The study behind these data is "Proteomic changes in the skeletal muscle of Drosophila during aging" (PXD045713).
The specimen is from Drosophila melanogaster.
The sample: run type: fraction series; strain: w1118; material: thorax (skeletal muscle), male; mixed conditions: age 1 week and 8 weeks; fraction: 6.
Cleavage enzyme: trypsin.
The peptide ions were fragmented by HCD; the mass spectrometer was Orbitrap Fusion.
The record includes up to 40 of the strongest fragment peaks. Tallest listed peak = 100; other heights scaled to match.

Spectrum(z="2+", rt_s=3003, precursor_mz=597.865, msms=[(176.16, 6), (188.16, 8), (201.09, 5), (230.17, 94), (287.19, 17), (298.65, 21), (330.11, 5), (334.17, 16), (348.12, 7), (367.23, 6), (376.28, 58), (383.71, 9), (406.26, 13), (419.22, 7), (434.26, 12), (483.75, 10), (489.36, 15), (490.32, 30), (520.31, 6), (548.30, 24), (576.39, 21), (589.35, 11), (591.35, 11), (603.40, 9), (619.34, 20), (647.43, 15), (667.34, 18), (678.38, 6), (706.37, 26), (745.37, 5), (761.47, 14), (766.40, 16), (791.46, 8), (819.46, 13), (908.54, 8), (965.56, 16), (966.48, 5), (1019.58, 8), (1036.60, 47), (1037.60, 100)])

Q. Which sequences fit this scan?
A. (tmt)-GFNASLK(tmt)
Est. probability: 99%

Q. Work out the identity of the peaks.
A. 376.28 is y(1) +K(tmt), 489.36 is y(2) +L, 576.39 is y(3) +S, 647.43 is y(4) +A, 761.47 is y(5) +N, 908.54 is y(6) +F, 287.19 is b(1) +(tmt)-G, 434.26 is b(2) +F, 548.30 is b(3) +N, 619.34 is b(4) +A, 706.37 is b(5) +S, 819.46 is b(6) +L, 406.26 is a(2), 520.31 is a(3), 591.35 is a(4), 678.38 is a(5), 791.46 is a(6), 589.35 is p-NH3++, 230.17 is whole tag

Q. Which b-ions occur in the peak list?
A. b1, b2, b3, b4, b5 and b6.

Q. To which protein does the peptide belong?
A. RE37361p (Sardh, Q8IGS5), residues 650 to 656; number of other genes with the same peptide: 1.

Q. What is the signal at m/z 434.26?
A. The peak at m/z 434.26 is the ion b(2), which here means the first 2 residues (GF), charge 1+.

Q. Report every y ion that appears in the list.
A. y1, y2, y3, y4, y5 and y6.